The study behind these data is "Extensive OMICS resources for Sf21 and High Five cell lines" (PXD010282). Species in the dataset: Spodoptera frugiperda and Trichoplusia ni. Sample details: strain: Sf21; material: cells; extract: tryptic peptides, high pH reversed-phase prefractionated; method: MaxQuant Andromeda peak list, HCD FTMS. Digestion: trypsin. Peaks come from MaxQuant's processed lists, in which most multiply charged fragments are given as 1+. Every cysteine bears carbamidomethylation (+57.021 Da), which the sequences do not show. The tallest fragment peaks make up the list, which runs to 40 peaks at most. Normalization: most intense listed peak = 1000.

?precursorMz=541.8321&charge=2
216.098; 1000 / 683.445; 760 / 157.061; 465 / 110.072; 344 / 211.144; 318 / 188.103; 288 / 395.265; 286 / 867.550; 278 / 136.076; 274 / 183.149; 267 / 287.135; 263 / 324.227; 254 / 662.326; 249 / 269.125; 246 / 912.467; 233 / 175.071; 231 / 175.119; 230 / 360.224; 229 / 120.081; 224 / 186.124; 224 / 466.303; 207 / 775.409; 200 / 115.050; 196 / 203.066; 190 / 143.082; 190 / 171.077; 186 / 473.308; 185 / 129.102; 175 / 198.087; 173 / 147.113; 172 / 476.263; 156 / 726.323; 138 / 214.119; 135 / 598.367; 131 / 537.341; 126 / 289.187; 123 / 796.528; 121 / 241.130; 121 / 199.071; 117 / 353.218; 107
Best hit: NTALPIIAAAK [secure]
Modifications: none
Chemical formula: C49H87N13O14
Theoretical neutral mass: 1081.6495 Da
Bonds covered: 7 of 10
What each peak is:
| m/z | ion |
|---|---|
| 129.10 | y1-H2O |
| 143.08 | int AA |
| 147.11 | y1 |
| 183.15 | int LP-CO |
| 188.10 | a2 |
| 198.09 | b2-H2O |
| 199.07 | b2-NH3 |
| 211.14 | int LP |
| 214.12 | int AAA |
| 216.10 | b2 |
| 269.13 | b3-H2O |
| 287.14 | b3 |
| 289.19 | y3 |
| 324.23 | int LPI |
| 360.22 | y4 |
| 395.27 | int ALPI |
| 466.30 | int PIIAA |
| 473.31 | y5 |
| 537.34 | int PIIAAA |
| 683.45 | y7 |
| 796.53 | y8 |